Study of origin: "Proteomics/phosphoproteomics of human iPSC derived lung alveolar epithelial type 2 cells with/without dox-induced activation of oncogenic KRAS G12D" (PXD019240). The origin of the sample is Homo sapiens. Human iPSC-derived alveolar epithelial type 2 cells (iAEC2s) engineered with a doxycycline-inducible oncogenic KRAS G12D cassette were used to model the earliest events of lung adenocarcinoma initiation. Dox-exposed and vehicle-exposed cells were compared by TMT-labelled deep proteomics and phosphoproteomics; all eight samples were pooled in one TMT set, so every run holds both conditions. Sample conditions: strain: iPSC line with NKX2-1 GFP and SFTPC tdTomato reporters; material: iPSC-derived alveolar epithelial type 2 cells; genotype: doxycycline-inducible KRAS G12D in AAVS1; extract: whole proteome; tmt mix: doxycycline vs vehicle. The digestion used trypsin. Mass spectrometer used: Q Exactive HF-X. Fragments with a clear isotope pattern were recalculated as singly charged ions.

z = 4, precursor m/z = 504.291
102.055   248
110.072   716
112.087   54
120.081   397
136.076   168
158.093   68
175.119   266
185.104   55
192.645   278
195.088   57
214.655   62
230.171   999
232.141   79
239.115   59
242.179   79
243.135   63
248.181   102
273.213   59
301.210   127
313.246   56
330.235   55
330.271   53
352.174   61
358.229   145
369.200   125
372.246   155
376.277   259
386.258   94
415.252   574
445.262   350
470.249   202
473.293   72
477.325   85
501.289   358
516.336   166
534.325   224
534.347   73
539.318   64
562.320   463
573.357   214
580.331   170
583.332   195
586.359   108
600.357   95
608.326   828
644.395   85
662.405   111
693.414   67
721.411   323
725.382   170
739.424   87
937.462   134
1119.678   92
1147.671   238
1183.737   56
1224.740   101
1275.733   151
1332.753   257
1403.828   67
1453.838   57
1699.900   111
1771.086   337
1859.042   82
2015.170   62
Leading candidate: (tmt)-QGFPMK(tmt)QGVLTHGR [almost certain, 99%]
Molecular formula: C84[13C]8H150N24[15N]2O22S; Monoisotopic mass: 2013.1348 Da; Share of listed intensity explained: 52%; Bond coverage: 12 of 13; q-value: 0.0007; Organism: Homo sapiens; Observed mass: 2013.135 Da
Peak annotations:
m/z 230.171: intact tag
m/z 110.072: Imm-H
m/z 415.252: b2
m/z 562.320: b3
m/z 120.081: Imm-F
m/z 721.411: y7-H2O
m/z 175.119: y1
m/z 1332.753: b8
m/z 1147.671: b6
m/z 534.325: a3
m/z 470.249: y4
m/z 583.332: y5
m/z 1275.733: b7
m/z 358.229: b1
m/z 369.200: y3
m/z 586.359: internal PMK(tmt)
m/z 1224.740: y9
m/z 1119.678: a6
m/z 739.424: y7
m/z 232.141: y2
m/z 158.093: y1-NH3
m/z 352.174: y3-NH3
m/z 239.115: internal TH
m/z 195.088: internal HG
m/z 330.235: a1
m/z 185.104: y3²⁺
m/z 112.087: Imm-R-NH3